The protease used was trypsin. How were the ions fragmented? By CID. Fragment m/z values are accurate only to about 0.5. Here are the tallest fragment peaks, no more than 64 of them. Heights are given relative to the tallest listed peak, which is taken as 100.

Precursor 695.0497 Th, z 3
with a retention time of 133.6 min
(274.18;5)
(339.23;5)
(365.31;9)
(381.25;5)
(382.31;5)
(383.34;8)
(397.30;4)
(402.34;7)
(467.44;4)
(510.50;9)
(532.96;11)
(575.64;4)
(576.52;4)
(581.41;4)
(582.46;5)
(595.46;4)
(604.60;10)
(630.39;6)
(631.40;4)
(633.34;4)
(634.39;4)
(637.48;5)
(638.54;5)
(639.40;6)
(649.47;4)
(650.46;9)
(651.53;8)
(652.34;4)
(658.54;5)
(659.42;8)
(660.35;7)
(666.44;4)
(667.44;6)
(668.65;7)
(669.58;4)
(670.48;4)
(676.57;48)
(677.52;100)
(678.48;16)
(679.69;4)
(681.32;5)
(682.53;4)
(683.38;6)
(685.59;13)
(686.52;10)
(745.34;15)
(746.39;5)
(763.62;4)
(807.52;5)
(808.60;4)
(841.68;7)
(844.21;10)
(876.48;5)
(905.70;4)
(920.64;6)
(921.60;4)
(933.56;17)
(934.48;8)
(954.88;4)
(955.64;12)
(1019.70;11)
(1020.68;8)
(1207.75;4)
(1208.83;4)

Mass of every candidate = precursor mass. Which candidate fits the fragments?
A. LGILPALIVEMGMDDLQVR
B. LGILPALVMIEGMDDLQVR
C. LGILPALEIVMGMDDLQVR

Which one? C, LGILPALEIVMGMDDLQVR.

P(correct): 0.99
Fragment assignments:
| m/z | ion |
|---|---|
| 274.18 | y2+ |
| 402.34 | y3+ |
| 630.39 | y5+ |
| 745.34 | y6+ |
| 876.48 | y7+ |
| 933.56 | y8+ |
| 532.96 | y9++ |
| 582.46 | y10++ |
| 844.21 | y15++ |
| 397.30 | b4+ |
| 807.52 | b8+ |
| 920.64 | b9+ |
| 1019.70 | b10+ |
| 510.50 | b10++ |
| 1207.75 | b12+ |
| 604.60 | b12++ |
| 650.46 | a7+ |
| 746.39 | y6+ isotope |
| 921.60 | b9+ isotope |
| 934.48 | y8+ isotope |
| 1020.68 | b10+ isotope |
| 1208.83 | b12+ isotope |